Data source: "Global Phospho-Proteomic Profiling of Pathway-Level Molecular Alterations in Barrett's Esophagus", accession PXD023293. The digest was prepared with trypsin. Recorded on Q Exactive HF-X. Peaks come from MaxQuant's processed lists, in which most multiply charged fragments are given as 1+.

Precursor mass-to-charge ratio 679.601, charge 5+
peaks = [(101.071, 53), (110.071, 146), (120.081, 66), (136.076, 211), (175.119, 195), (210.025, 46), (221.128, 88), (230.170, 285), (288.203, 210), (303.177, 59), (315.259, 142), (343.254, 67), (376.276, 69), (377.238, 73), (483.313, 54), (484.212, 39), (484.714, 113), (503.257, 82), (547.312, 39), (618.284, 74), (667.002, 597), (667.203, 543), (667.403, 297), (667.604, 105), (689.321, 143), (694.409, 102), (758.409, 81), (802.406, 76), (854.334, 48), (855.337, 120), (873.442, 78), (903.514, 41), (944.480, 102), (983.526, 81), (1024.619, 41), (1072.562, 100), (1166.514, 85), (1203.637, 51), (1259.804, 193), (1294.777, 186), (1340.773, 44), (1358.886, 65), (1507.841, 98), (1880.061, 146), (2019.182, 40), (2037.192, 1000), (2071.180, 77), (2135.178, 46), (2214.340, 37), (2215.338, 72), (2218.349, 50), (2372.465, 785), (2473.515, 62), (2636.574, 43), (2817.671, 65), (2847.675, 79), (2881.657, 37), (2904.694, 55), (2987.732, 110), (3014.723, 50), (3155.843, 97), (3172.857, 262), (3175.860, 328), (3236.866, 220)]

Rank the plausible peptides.
1) (tmt)-IM(ox)GPNYTPGK(tmt)K(tmt)EDLYLK(tmt)PIQR [99%]

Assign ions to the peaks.
y1	175.12
y2	303.18
y8	1259.80
y14	2372.47
y15	2473.52
y16	2636.57
y18	2847.68
y19	2904.69
b1	343.25
b3	547.31
b5	758.41
b13	2135.18
b17	2881.66
y20-CH4SO	2987.73
b3-CH4SO	483.31
b5-CH4SO	694.41
b13-CH4SO	2071.18
b17-CH4SO	2817.67
a1	315.26
Q immonium	101.07
Y immonium	136.08
tag ion	230.17

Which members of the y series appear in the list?
y1, y2, y8, y14, y15, y16, y18 and y19.

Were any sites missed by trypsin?
2, C-terminal to K10 and K11.

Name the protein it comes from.
Elongation factor 2 (EEF2, P13639), residues 429 to 449.

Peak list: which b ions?
b1, b3, b5, b13 and b17.